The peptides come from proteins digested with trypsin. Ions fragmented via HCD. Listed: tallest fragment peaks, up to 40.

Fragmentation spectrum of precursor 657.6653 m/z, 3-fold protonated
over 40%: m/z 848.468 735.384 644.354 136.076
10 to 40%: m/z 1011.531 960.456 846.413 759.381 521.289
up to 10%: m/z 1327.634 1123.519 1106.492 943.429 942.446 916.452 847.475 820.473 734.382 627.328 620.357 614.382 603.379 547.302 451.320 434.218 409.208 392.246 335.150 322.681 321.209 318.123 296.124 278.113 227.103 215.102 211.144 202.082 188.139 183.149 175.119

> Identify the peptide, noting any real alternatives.
(+304.21)-SEVDLYNSDPLVC(+57.02)R - near certain, 99%

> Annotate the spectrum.
136.076 imm(Y)
175.119 y(1)
183.149 int. PL-CO
202.082 int. NS
211.144 int. PL
215.102 int. VD
278.113 int. YN
318.123 y(2)-NH3
322.681 y(5)^2
335.150 y(2)
392.246 b(1)
434.218 y(3)
521.289 b(2)
547.302 y(4)
620.357 b(3)
627.328 y(5)-NH3
644.354 y(5)
735.384 b(4)
759.381 y(6)
820.473 a(5)
846.413 y(7)
848.468 b(5)
942.446 y(8)-H2O
943.429 y(8)-NH3
960.456 y(8)
1011.531 b(6)
1106.492 y(9)-NH3
1123.519 y(9)
1327.634 b(9)

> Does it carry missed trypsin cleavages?
None were missed.

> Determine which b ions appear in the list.
b1, b2, b3, b4, b5, b6 and b9.

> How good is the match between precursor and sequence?
The theoretical m/z is 657.6653, which gives an error of 0.0 ppm.

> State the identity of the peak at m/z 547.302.
The ion y(4) gives the peak at m/z 547.302; it corresponds to the last 4 residues (LVCR), charge 1+.